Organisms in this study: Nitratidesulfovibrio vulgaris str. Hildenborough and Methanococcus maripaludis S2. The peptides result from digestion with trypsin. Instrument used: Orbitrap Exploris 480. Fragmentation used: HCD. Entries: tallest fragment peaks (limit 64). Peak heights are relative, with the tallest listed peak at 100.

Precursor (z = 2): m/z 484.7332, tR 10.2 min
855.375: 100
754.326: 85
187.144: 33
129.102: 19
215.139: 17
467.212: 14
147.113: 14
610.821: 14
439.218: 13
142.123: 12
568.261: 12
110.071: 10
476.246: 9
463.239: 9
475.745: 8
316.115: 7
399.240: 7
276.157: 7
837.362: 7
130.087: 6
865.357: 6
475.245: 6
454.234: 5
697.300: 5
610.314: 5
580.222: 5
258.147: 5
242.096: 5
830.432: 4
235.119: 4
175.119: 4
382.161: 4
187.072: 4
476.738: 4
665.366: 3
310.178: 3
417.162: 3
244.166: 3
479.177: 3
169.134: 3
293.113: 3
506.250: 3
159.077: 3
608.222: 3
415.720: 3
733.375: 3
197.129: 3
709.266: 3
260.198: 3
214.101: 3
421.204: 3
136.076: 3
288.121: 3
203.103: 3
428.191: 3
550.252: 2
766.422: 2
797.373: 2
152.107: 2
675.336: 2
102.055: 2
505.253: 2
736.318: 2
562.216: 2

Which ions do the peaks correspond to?
147.11 (y1 +K) | 276.16 (y2 +E) | 439.22 (y3 +Y) | 568.26 (y4 +E) | 697.30 (y5 +E) | 754.33 (y6 +G) | 855.38 (y7 +T) | 428.19 (y7²⁺) | 215.14 (b2 +IT) | 129.10 (y1-H2O) | 130.09 (y1-NH3) | 258.15 (y2-H2O) | 421.20 (y3-H2O) | 550.25 (y4-H2O) | 736.32 (y6-H2O) | 837.36 (y7-H2O) | 197.13 (b2-H2O) | 187.14 (a2) | 244.17 (a3) | 159.08 (int. TG) | 187.07 (int. GE) | 288.12 (int. TGE) | 293.11 (int. EY) | 316.12 (int. GEE) | 417.16 (int. TGEE) | 479.18 (int. GEEY) | 102.06 (E immonium) | 136.08 (Y immonium)

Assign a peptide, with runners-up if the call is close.
ITGEEYEK
Certainty: very strong

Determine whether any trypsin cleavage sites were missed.
No missed cleavages.

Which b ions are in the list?
b2.

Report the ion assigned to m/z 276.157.
m/z 276.157 = y2; the last 2 residues (EK), charge 1+.

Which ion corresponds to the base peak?
m/z: 855.375 | Ion: y7 | Description: the last 7 residues (TGEEYEK), charge 1+